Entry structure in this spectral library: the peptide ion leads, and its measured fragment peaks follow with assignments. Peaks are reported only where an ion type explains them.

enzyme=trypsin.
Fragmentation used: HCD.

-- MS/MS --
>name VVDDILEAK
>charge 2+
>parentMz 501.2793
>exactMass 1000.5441
# m/z (Th)|I %|Annotation
129.103|100|y1-H2O
130.087|25|y1-NH3
147.113|45|y1
171.150|88|a2
199.145|20|b2
200.142|16|y2-H2O
201.124|51|y2-NH3
218.151|21|y2
329.185|12|y3-H2O
344.145|30|internal-DDI
460.280|14|y4
688.389|12|y6
803.425|50|y7
902.495|13|y8
Confidence in the match: confident, 99%

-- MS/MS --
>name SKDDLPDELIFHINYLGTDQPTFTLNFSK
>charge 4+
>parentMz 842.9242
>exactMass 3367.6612
# m/z (Th)|I %|Annotation
110.072|50|imm(H)
120.081|92|imm(F)
129.103|100|y1-H2O
130.087|19|y1-NH3
136.076|56|imm(Y)
143.119|16|internal-LG-CO
147.113|43|y1
171.113|40|internal-LG
187.145|20|internal-TL-CO
199.109|27|b2-NH3
213.089|16|internal-PD
215.140|18|internal-TL
216.136|26|b2
217.084|18|internal-TD
228.136|16|internal-IN
234.146|31|y2
244.095|18|internal-DQ
331.165|15|b3
381.217|13|y3
446.189|20|b4
455.219|13|internal-LPDE
495.259|32|y4
527.784|33|y9^2+
559.274|45|b5
608.342|29|y5
709.393|58|y6
819.414|40|b14^2+
856.459|62|y7
900.944|41|b15^2+
957.504|62|y8
1028.016|12|b18-NH3^2+
1036.548|34|y9-H2O
1054.563|97|y9
1094.051|17|b19^2+
1158.070|13|b20^2+
1165.599|13|y10-NH3
Confidence in the match: confident, 99%

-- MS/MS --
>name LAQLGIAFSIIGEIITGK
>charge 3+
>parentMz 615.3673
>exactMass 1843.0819
# m/z (Th)|I %|Annotation
120.081|90|imm(F)
129.103|25|y1-H2O
143.119|11|internal-LG-CO
147.114|15|y1
157.135|16|a2
171.115|14|internal-LG
185.130|20|b2
187.072|11|internal-GE
197.129|10|internal-IT-H2O
199.181|14|internal-II-CO
200.104|10|internal-AQ
201.125|11|y4-NH3^2+
204.136|20|y2
215.140|9|internal-IT
227.177|7|internal-II
242.151|7|internal-QL
284.198|8|internal-LGI
300.157|39|internal-IGE
305.184|58|y3
313.188|26|b3
385.245|8|internal-IITG
413.240|19|internal-IIGE
418.267|27|y4
426.273|7|b4
466.270|13|b5-NH3
483.294|19|b5
531.351|14|y5
596.377|18|b6
660.393|9|y6
667.418|19|b7
717.417|100|y7
830.501|57|y8
883.504|10|b9-H2O
901.517|7|b9
943.583|7|y9
1030.621|11|y10
Confidence in the match: confident, 99%